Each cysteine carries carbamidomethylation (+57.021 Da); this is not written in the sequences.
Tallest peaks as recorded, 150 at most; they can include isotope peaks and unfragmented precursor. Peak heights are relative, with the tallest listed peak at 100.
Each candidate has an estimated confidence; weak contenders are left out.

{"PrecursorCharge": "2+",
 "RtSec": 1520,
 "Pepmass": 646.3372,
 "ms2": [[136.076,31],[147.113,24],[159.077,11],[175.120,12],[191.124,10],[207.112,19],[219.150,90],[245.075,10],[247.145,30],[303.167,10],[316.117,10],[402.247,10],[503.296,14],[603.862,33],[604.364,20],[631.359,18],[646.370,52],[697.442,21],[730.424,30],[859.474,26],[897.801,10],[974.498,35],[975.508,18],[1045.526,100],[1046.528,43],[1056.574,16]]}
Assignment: FVADEVQTGLGR, very strong, 99%
Chemical formula: C56H90N16O19; Theoretical neutral mass: 1290.6568 Da; Precursor error: +2.3 ppm; Intensity explained: 64%; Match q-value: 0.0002
Marked peaks:
  159.077 internal TG
  175.120 y1
  219.150 a2
  247.145 b2
  316.117 internal ADE
  402.247 y4
  503.296 y5
  631.359 y6
  730.424 y7
  859.474 y8
  974.498 y9
  975.508 y9 isotope
  1045.526 y10
  1046.528 y10 isotope

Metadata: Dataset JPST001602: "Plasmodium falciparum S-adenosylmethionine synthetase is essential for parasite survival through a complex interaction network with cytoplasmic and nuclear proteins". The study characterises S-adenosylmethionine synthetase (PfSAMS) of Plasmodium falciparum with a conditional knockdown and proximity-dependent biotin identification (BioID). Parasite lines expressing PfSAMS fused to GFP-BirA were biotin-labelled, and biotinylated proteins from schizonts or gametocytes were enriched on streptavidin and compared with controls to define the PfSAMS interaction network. Sample conditions: organism: Plasmodium falciparum; strain: NF54; extract: streptavidin pull-down of biotinylated proteins; method: nanoLC-MS/MS Orbitrap Exploris 480 DDA positive mode. The peptides result from digestion with trypsin. Ions fragmented via HCD.